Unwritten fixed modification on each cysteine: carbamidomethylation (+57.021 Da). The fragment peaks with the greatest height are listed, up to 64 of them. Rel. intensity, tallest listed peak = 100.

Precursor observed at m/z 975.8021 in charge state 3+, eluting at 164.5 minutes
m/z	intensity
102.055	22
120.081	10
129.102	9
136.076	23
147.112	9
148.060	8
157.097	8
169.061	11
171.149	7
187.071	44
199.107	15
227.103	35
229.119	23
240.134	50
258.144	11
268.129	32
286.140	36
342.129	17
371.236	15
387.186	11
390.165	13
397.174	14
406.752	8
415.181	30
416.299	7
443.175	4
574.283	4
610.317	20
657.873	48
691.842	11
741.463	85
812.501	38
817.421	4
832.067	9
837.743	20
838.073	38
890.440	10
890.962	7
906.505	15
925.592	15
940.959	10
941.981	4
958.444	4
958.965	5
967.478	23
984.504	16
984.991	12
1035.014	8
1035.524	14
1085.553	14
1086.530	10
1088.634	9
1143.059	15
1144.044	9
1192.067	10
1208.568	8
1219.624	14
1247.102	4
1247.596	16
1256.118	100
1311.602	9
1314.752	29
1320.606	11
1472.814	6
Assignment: EGVEPEDTTSTFCGTPEYLAPEVLRK (0.99)
Modified residues: only the fixed ones
Formula: C127H197N31O46S
Monoisotopic mass: 2924.3750 Da
Intensity explained: 73%
Organism: Homo sapiens
Precursor neutral mass: 2924.384 Da
Order not fixed by the main ion series: E1-G2, P5-E6, S10-C13, G14-T15, P16-E17, P21-V23, L24-R25
Ions assigned: a(1) = 102.06, imm. F = 120.08, y(1)-H2O = 129.10, imm. Y = 136.08, y(1) = 147.11, GV internal = 157.10, b(2)-H2O = 169.06, b(2) = 187.07, TP internal = 199.11, EP internal = 227.10, VE internal = 229.12, a(3) = 258.14, b(3)-H2O = 268.13, b(3) = 286.14, PED internal = 342.13, y(6)²⁺ = 371.24, a(4) = 387.19, PEY internal = 390.17, b(4)-H2O = 397.17, y(7)²⁺ = 406.75, b(4) = 415.18, y(3) = 416.30, PEDT internal = 443.18, y(11)²⁺ = 657.87, y(6) = 741.46, y(7) = 812.50, y(8) = 925.59, y(17)²⁺ = 984.50, y(18)²⁺ = 1035.01, y(18)²⁺+i = 1035.52, y(19)²⁺ = 1085.55, y(9) = 1088.63, y(20)²⁺ = 1143.06, y(22)-H2O²⁺ = 1247.10, y(22)-NH3²⁺ = 1247.60, y(22)²⁺ = 1256.12, y(23)-H2O²⁺ = 1311.60, y(11) = 1314.75, y(23)²⁺ = 1320.61, y(13) = 1472.81

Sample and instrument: The sample originates from Homo sapiens. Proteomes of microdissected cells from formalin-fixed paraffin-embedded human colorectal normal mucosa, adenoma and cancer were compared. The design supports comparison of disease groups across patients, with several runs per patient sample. Sample conditions: material: colorectal tissue, microdissected cells (FFPE); clinical group: cancer. enzyme=trypsin. Fragmentation type: HCD.